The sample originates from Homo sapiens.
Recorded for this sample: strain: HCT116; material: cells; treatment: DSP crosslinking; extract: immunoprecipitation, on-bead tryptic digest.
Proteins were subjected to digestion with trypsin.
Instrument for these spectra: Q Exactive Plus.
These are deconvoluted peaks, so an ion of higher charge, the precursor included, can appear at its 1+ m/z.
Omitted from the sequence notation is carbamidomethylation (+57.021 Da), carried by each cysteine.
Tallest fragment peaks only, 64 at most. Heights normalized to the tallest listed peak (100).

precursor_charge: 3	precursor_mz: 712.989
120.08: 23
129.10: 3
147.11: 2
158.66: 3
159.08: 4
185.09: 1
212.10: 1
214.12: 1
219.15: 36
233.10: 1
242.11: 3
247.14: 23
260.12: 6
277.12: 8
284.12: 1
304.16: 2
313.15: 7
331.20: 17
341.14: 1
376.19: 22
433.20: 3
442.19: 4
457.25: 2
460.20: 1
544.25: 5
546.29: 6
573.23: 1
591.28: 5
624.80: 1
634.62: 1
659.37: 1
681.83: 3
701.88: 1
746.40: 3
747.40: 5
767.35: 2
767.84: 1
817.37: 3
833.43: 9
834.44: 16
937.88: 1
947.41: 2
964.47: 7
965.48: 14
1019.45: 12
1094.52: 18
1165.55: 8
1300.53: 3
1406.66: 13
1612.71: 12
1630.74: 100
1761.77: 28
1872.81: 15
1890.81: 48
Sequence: VFEMPNENDKLNDMEPSK - highly likely, 90%
Molecular formula: C90H141N23O33S2 | Calculated mass: 2135.9504 Da | Share of listed intensity explained: 67% | Bonds covered: 8 of 17 | Source protein: Vesicle-associated membrane protein-associated protein A (VAPA, Q9P0L0) | Position in protein: 129-146 | Protein's organism: Homo sapiens | Precursor neutral mass: 2135.945 Da | Termini: one end was not made by the enzyme
Assigned peaks:
147.11 → y1
331.20 → y3
591.28 → y5
767.35 → y13^2
1630.74 → y14
1761.77 → y15
1890.81 → y16
1019.45 → y17^2
247.14 → b2
376.19 → b3
129.10 → y1-18
1872.81 → y16-18
219.15 → a2
185.09 → int. PS
212.10 → int. PN
277.12 → int. FE
341.14 → int. PNE
120.08 → imm. F